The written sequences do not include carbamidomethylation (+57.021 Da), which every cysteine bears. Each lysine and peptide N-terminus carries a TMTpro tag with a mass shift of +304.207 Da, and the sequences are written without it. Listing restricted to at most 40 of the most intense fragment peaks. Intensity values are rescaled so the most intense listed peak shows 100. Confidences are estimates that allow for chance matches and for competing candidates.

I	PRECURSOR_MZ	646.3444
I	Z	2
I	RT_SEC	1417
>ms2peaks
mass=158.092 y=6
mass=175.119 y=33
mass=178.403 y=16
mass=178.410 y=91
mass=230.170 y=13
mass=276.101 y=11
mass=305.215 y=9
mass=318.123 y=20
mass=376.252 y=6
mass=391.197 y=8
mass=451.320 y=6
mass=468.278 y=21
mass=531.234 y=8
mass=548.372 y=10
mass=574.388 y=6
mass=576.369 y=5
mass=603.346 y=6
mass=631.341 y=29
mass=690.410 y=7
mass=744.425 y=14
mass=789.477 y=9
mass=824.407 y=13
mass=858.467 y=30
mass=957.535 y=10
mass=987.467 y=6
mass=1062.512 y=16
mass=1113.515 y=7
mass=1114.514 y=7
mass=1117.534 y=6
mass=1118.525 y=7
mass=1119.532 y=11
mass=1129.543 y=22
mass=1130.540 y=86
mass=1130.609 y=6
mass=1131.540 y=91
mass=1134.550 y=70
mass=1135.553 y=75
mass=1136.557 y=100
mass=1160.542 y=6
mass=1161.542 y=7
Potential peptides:
1. YYINVCR - 0.99
Molecular formula: C52[13C]7H91N13[15N]2O15S
Calculated monoisotopic mass: 1290.6715 Da
Bond coverage: 6 of 6
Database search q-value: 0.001
Source protein: Cation-independent mannose-6-phosphate receptor (IGF2R, P11717)
Protein positions: 809-815
Protein's organism: Homo sapiens
Observed mass: 1290.674 Da
Explained peaks: {"y1-NH3": 158.092, "y1": 175.119, "tag ion": 305.215, "y2-NH3": 318.123, "YIN internal": 391.197, "b1": 468.278, "y4-NH3": 531.234, "a2": 603.346, "b2": 631.341, "b3": 744.425, "y6": 824.407, "b4": 858.467, "b5": 957.535}

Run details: Organism of origin: Homo sapiens. Digestion protease: trypsin. Precursors were fragmented using HCD; instrument: Orbitrap Fusion Lumos.